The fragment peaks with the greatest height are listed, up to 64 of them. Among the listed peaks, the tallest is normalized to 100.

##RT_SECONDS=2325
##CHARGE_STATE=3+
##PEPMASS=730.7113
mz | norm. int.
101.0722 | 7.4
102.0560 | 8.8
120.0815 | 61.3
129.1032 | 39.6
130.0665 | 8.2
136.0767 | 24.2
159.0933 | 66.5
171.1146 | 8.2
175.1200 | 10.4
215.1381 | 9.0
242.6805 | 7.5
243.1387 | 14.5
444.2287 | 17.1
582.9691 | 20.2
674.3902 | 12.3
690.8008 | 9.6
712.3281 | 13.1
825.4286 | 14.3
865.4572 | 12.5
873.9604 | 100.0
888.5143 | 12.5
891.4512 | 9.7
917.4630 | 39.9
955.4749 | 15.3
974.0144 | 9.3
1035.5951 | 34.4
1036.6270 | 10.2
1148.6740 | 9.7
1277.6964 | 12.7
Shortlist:
1. LGWSPGGEEEIFTLEELKR [0.99]
Chemical formula: C99H152N24O32
Precursor error: +5.3 ppm
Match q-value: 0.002
Protein match: Glutamate--tRNA ligase (gltX, A0A1M6G3F8)
Protein positions: 281-299
Precursor neutral mass: 2189.112 Da
Stretches of unproven order: L1-G2, G6-E9, T13-L14, E15-K18
Peak identities:
- 873.9604: y_15 2+
- 159.0933: immonium W
- 120.0815: immonium F
- 917.4630: y_16 2+
- 1035.5951: y_8
- 444.2287: b_4
- 825.4286: y_14 2+
- 1277.6964: y_10
- 865.4572: y_15-NH3 2+
- 888.5143: y_7
- 674.3902: y_5
- 175.1200: y_1
- 1148.6740: y_9
- 102.0560: immonium E
- 171.1146: b_2

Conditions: Sample source (organism): Desulfofundulus sp. TPOSR. The sample: strain: TPOSR (DSM 110707); genome: GCF_011393055.1; material: cells; treatment: methanol (20 mM) as electron donor; time: mid-exponential phase. Digestion enzyme: trypsin. Recorded with HCD fragmentation (instrument: Orbitrap Exploris 480).